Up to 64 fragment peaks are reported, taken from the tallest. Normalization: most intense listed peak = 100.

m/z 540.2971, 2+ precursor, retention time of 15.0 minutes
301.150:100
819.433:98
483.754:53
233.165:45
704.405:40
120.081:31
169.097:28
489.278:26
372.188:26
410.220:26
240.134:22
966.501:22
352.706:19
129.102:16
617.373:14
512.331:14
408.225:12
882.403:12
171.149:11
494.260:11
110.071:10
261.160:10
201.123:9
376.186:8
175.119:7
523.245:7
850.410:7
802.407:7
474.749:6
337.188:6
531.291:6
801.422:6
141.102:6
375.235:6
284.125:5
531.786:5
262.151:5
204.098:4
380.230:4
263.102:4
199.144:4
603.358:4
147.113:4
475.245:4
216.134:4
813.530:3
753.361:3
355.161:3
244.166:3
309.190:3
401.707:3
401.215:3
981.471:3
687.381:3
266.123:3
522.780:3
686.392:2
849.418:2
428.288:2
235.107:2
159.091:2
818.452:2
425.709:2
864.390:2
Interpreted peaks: [(120.081, "imm F"), (175.119, "y1"), (201.123, "int LS"), (216.134, "int SK"), (233.165, "a2"), (235.107, "int FD-CO"), (261.160, "b2"), (262.151, "y2"), (263.102, "int FD"), (309.190, "y5^2"), (352.706, "y6^2"), (375.235, "y3"), (376.186, "b3"), (401.215, "b7-NH3^2"), (401.707, "y7-NH3^2"), (410.220, "y7^2"), (474.749, "y8-H2O^2"), (475.245, "y8-NH3^2"), (483.754, "y8^2"), (489.278, "y4"), (531.291, "precursor-H2O^2"), (531.786, "precursor-NH3^2"), (617.373, "y5"), (686.392, "y6-H2O"), (687.381, "y6-NH3"), (704.405, "y6"), (802.407, "y7-NH3"), (819.433, "y7"), (966.501, "y8")]
Peptide call: LFDSKNLSR 99%
Cleavages seen: 8 of 8; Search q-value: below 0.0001; Organism: Akkermansia muciniphila

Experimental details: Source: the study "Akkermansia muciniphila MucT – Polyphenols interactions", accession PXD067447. The sample under study is from Akkermansia muciniphila ATCC BAA-835. Conditions of this sample: strain: MucT (ATCC BAA-835); material: cells; medium: basal medium; treatment: vehicle control; time: 21 h. The proteins were cleaved with trypsin. Spectra from Orbitrap Exploris 480, fragmentation method HCD.